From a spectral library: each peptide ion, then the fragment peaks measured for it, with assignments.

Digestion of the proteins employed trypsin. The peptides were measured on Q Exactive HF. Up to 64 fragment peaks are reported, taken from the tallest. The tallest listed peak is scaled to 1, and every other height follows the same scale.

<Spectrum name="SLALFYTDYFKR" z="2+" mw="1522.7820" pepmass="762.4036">
<mz>120.080 129.102 136.075 147.112 157.133 158.093 173.128 175.118 182.081 183.148 185.128 192.068 200.091 201.122 211.144 224.040 227.138 233.164 254.150 261.158 272.159 283.142 310.138 311.138 328.149 332.197 343.167 349.171 357.139 357.250 367.231 374.205 385.171 385.241 419.227 450.279 468.210 486.215 496.742 523.262 524.258 570.274 613.344 651.315 728.369 729.363 750.388 829.417 849.454 936.480 956.531 957.528 975.463 992.478 1037.528 1038.536 1122.519 1139.547 1195.600 1196.591 1252.636 1323.678 1324.663 1325.684</mz>
<int>0.240 0.097 0.086 0.039 0.099 0.033 0.579 0.257 0.034 0.096 0.111 0.081 0.034 0.796 0.036 0.351 0.049 0.096 0.040 0.047 1.000 0.075 0.067 0.055 0.065 0.039 0.061 0.056 0.066 0.075 0.049 0.049 0.087 0.100 0.039 0.037 0.038 0.045 0.051 0.084 0.034 0.078 0.344 0.065 0.138 0.058 0.176 0.346 0.056 0.107 0.066 0.070 0.034 0.658 0.073 0.075 0.044 0.649 0.036 0.052 0.189 0.167 0.129 0.035</int>
<assignment>"F immonium" "" "Y immonium" "" "int. LA-CO" "y1-NH3" "a2" "y1" "" "" "int. LA" "" "" "b2" "" "" "" "int. LF-CO" "b3-H2O" "int. LF" "b3" "int. FY-CO" "" "int. FY" "" "int. ALF" "" "" "" "a4" "b4-H2O" "" "" "b4" "" "y3" "" "" "y7²⁺" "" "" "y8²⁺" "y4" "" "y5" "" "" "y6" "" "" "" "" "" "y7" "" "" "y8-NH3" "y8" "" "" "y9" "y10" "" ""</assignment>
</Spectrum>
P(correct): 90%

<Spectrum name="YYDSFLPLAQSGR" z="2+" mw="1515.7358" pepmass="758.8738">
<mz>101.071 120.080 136.075 154.097 155.081 172.107 175.118 182.091 200.102 207.112 209.890 211.143 224.040 235.107 239.094 253.127 254.110 271.140 279.096 299.060 299.138 319.171 327.133 332.122 333.185 348.115 350.130 355.072 359.027 366.127 401.185 402.183 415.033 442.157 468.180 511.180 518.264 631.236 631.348 648.262 678.391 679.391 711.374 728.402 748.892 792.473 841.483 893.523 988.548 1008.529 1009.548 1010.549 1075.585 1076.574 1095.563 1096.584 1097.586 1190.613 1243.637 1244.664 1245.651 1314.677 1315.700 1316.672</mz>
<int>0.028 0.306 0.548 0.056 0.063 0.066 0.080 0.067 0.091 0.028 0.119 0.029 0.045 0.059 0.036 0.042 0.030 0.083 0.028 0.121 0.275 0.043 0.085 0.090 0.037 0.038 0.074 0.038 0.080 0.031 0.032 0.030 0.045 0.085 0.029 0.035 0.050 0.029 0.046 0.032 0.035 0.062 0.043 1.000 0.116 0.032 0.229 0.072 0.110 0.035 0.045 0.045 0.146 0.060 0.038 0.140 0.147 0.237 0.059 0.124 0.030 0.050 0.142 0.048</int>
<assignment>"Q immonium" "F immonium" "Y immonium" "" "" "int. AQ-CO" "y1" "" "int. AQ" "int. SF-CO" "" "int. LP" "" "int. SF" "" "" "" "" "int. YD" "" "a2" "y3" "b2" "int. DSF-H2O" "" "int. YDS-H2O" "int. DSF" "" "" "int. YDS" "" "" "" "b3" "" "b4-H2O" "y5" "" "y6" "" "" "" "y7-NH3" "y7" "" "" "y8" "" "y9" "" "" "" "y10" "" "" "" "" "y11" "" "" "" "" "" ""</assignment>
</Spectrum>
P(correct): 99%